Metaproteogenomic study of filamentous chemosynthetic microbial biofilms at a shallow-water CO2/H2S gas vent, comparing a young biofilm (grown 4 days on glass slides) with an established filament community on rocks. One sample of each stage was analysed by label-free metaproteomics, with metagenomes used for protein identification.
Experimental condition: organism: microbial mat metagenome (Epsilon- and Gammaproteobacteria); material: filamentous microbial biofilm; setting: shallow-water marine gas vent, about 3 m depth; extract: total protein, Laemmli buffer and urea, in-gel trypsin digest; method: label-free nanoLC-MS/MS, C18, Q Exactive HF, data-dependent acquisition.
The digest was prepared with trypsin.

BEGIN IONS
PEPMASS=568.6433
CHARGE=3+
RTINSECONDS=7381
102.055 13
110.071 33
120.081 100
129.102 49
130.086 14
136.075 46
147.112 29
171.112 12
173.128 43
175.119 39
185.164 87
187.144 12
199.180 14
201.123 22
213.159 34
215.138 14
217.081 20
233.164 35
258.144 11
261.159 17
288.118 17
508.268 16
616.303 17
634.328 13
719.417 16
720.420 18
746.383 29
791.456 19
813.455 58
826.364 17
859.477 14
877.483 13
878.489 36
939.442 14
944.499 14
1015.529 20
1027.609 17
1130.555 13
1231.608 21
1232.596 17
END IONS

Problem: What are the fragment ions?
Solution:
147.112  y(1)
813.455  y(7)
944.499  y(8)
1015.529  y(9)
508.268  y(9)(2+)
1130.555  y(10)
1231.608  y(11)
616.303  y(11)(2+)
746.383  y(13)(2+)
213.159  b(2)
129.102  y(1)-18
130.086  y(1)-17
185.164  a(2)
187.144  int LT-28
215.138  int LT
217.081  int TD
233.164  int FL-28
261.159  int FL
288.118  int TDA
102.055  E immonium
120.081  F immonium

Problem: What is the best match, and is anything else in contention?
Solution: IVFLTDAMPNRGELK
Assignment confidence: high, 98%